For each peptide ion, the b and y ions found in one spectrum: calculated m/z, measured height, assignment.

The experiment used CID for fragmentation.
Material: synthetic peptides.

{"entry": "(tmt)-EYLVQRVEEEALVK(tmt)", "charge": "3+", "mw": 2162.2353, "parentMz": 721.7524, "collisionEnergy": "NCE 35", "mz": [359.213, 376.276, 475.344, 509.798, 522.276, 559.332, 588.428, 623.853, 635.360, 651.385, 659.465, 688.375, 715.414, 734.429, 752.896, 764.948, 788.508, 821.490, 844.956, 862.487, 894.491, 903.022, 917.551, 1046.593, 1145.661, 1688.906], "height": [18, 59, 50, 27, 14, 9, 36, 36, 27, 9, 50, 50, 36, 27, 68, 18, 100, 14, 86, 14, 32, 45, 27, 9, 9, 5], "assignment": ["b1", "y1", "y2", "b6^2+", "b2", "b7^2+", "y3", "b8^2+", "b3", "y9^2+", "y4", "b9^2+", "y10^2+", "b4", "b10^2+", "y11^2+", "y5", "y12^2+", "b12^2+", "b5", "b13^2+", "y13^2+", "y6", "y7", "y8", "b12"]}

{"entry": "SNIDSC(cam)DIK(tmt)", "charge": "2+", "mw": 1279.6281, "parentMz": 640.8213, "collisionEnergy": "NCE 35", "mz": [202.082, 315.166, 376.276, 426.228, 430.193, 483.742, 489.360, 517.225, 540.284, 597.305, 604.387, 677.256, 764.417, 792.283, 851.449, 905.367, 966.476, 1079.560], "height": [9, 6, 100, 3, 13, 3, 21, 14, 41, 34, 28, 8, 21, 10, 29, 36, 37, 3], "assignment": ["b2", "b3", "y1", "y5^2+", "b4", "y6^2+", "y2", "b5", "y7^2+", "y8^2+", "y3", "b6", "y4", "b7", "y5", "b8", "y6", "y7"]}

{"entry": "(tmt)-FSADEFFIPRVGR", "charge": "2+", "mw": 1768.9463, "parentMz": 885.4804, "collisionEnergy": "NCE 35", "mz": [331.209, 349.227, 377.239, 464.271, 487.310, 496.295, 535.308, 560.817, 584.363, 650.335, 697.447, 720.380, 769.914, 779.377, 798.425, 844.515, 926.446, 991.584, 1073.514, 1120.626, 1186.598, 1235.653, 1306.690, 1393.722, 1439.752, 1538.820, 1595.842], "height": [2, 3, 6, 5, 2, 2, 6, 6, 13, 100, 7, 6, 2, 20, 16, 5, 9, 14, 21, 51, 25, 2, 1, 3, 2, 2, 5], "assignment": ["y3", "y6^2+", "b1", "b2", "y4", "y8^2+", "b3", "y9^2+", "y5", "b4", "y6", "b10^2+", "b11^2+", "b5", "b12^2+", "y7", "b6", "y8", "b7", "y9", "b8", "y10", "y11", "y12", "b10", "b11", "b12"]}

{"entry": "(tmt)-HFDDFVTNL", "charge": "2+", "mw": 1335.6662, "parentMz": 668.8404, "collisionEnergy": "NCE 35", "mz": [246.145, 347.193, 446.261, 495.748, 546.272, 593.329, 603.293, 629.324, 744.351, 891.420, 990.488, 1091.536], "height": [4, 8, 8, 16, 13, 2, 100, 1, 3, 8, 32, 13], "assignment": ["y2", "y3", "y4", "b6^2+", "b7^2+", "y5", "b8^2+", "b3", "b4", "b5", "b6", "b7"]}

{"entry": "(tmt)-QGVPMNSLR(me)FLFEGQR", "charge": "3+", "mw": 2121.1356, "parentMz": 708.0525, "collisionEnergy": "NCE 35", "mz": [303.178, 358.229, 360.199, 415.250, 448.735, 489.242, 514.319, 533.793, 590.335, 611.371, 613.847, 633.851, 636.310, 687.382, 690.873, 742.412, 743.924, 749.394, 756.393, 804.919, 817.458, 854.454, 856.455, 881.979, 882.964, 896.462, 910.490, 943.487, 974.519, 1056.571, 1179.663, 1226.688], "height": [1, 8, 15, 12, 1, 5, 32, 4, 8, 5, 12, 7, 13, 100, 48, 11, 12, 15, 5, 24, 15, 19, 8, 52, 44, 23, 19, 5, 35, 5, 1, 4], "assignment": ["y2", "b1", "y3", "b2", "y7^2+", "y4", "b3", "y8^2+", "y9^2+", "b4", "b9^2+", "y10^2+", "y5", "b10^2+", "y11^2+", "b5", "b11^2+", "y6", "y12^2+", "y13^2+", "b12^2+", "y14^2+", "b6", "b13^2+", "y15^2+", "y7", "b14^2+", "b7", "b15^2+", "b8", "y9", "b9"]}

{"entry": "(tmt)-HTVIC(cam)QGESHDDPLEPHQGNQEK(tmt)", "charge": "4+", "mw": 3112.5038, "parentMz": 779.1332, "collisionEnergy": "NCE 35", "mz": [234.642, 340.718, 357.191, 367.229, 374.214, 376.276, 389.542, 420.734, 432.556, 460.229, 466.754, 468.277, 470.251, 484.763, 502.602, 505.318, 513.274, 535.283, 536.914, 540.944, 567.345, 569.265, 577.795, 579.286, 583.809, 621.311, 624.973, 633.377, 648.331, 649.974, 653.983, 680.429, 682.325, 689.840, 696.998, 704.873, 716.005, 728.011, 747.420, 753.399, 758.691, 770.697, 789.704, 804.441, 810.913, 812.035, 827.719, 840.460, 849.729, 853.394, 868.426, 870.405, 882.752, 909.936, 913.419, 916.435, 932.500, 936.956, 968.518, 974.457, 980.472, 1022.983, 1025.540, 1044.993, 1069.559, 1073.504, 1091.513, 1154.583, 1155.542, 1166.612, 1184.053, 1241.074, 1241.615, 1608.727], "height": [6, 3, 1, 2, 2, 14, 2, 1, 2, 4, 5, 3, 2, 2, 2, 7, 3, 6, 3, 5, 17, 3, 4, 3, 82, 6, 8, 10, 8, 6, 6, 15, 6, 4, 8, 8, 13, 23, 100, 25, 70, 14, 3, 56, 5, 5, 6, 5, 6, 7, 8, 6, 4, 10, 4, 7, 14, 4, 4, 83, 12, 3, 4, 6, 1, 5, 14, 9, 5, 4, 1, 1, 3, 2], "assignment": ["b2^2+", "b4^2+", "y7^3+", "b1", "y4^2+", "y1", "y8^3+", "b5^2+", "y9^3+", "b10^3+", "y6^2+", "b2", "y10^3+", "b6^2+", "y11^3+", "y2", "b7^2+", "y7^2+", "b12^3+", "y12^3+", "b3", "b13^3+", "b8^2+", "y13^3+", "y8^2+", "b9^2+", "y14^3+", "y3", "y9^2+", "b15^3+", "y15^3+", "b4", "b16^3+", "b10^2+", "y16^3+", "y10^2+", "y17^3+", "b17^3+", "y4", "y11^2+", "y18^3+", "b18^3+", "b19^3+", "y5", "y12^2+", "y19^3+", "b20^3+", "b5", "y20^3+", "b13^2+", "y13^2+", "b21^3+", "y21^3+", "b14^2+", "b22^3+", "y22^3+", "y6", "y14^2+", "b6", "b15^2+", "y15^2+", "b16^2+", "b7", "y16^2+", "y7", "y17^2+", "b17^2+", "b8", "b18^2+", "y8", "b19^2+", "b20^2+", "b9", "b12"]}

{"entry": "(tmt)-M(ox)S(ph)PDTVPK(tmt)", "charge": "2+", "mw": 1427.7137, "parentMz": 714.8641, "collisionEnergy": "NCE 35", "mz": [376.276, 377.206, 394.739, 473.328, 526.765, 544.204, 572.397, 641.257, 673.445, 756.284, 788.472, 857.331, 885.524, 956.400, 1052.523], "height": [11, 6, 2, 72, 2, 17, 9, 2, 70, 27, 1, 2, 100, 5, 2], "assignment": ["y1", "b1", "y5^2+", "y2", "y7^2+", "b2", "y3", "b3", "y4", "b4", "y5", "b5", "y6", "b6", "y7"]}

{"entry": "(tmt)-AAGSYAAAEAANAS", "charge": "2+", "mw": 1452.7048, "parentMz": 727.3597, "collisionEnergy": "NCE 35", "mz": [633.284, 679.361, 704.321, 750.398, 821.435, 892.473, 1021.515, 1092.552, 1163.589], "height": [25, 25, 25, 25, 50, 75, 100, 50, 75], "assignment": ["y7", "b5", "y8", "b6", "b7", "b8", "b9", "b10", "b11"]}

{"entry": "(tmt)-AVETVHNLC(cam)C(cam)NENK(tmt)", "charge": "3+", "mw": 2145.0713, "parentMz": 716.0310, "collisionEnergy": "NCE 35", "mz": [301.207, 376.276, 400.276, 433.750, 447.221, 490.772, 527.236, 529.318, 547.314, 583.778, 619.361, 627.329, 630.366, 640.800, 707.344, 709.329, 729.434, 733.404, 758.864, 764.366, 809.387, 828.887, 866.493, 885.909, 893.435, 923.443, 980.536, 1053.465, 1093.620, 1166.550, 1253.651, 1280.593], "height": [3, 11, 4, 38, 1, 100, 6, 10, 59, 2, 18, 31, 17, 8, 7, 5, 41, 21, 2, 20, 5, 34, 20, 6, 32, 3, 4, 39, 4, 15, 1, 11], "assignment": ["b1", "y1", "b2", "b6^2+", "y5^2+", "b7^2+", "y6^2+", "b3", "b8^2+", "y7^2+", "y3", "b9^2+", "b4", "y8^2+", "b10^2+", "y9^2+", "b5", "y4", "y10^2+", "b11^2+", "y11^2+", "b12^2+", "b6", "b13^2+", "y5", "y13^2+", "b7", "y6", "b8", "y7", "b9", "y8"]}

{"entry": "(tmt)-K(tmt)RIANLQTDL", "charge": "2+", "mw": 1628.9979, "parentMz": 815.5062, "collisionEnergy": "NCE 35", "mz": [521.350, 577.892, 587.428, 641.922, 692.445, 743.529, 749.959], "height": [3, 2, 1, 6, 3, 1, 100], "assignment": ["b5^2+", "b6^2+", "b1", "b7^2+", "b8^2+", "b2", "b9^2+"]}

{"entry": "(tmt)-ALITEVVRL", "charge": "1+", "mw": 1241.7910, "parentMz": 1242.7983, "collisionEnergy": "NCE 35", "mz": [414.291, 486.340, 527.375, 615.382, 628.423, 716.430, 757.466, 829.514, 856.534, 942.598, 955.603, 1111.704], "height": [22, 14, 34, 4, 25, 5, 99, 6, 100, 5, 77, 59], "assignment": ["b2", "y4", "b3", "y5", "b4", "y6", "b5", "y7", "b6", "y8", "b7", "b8"]}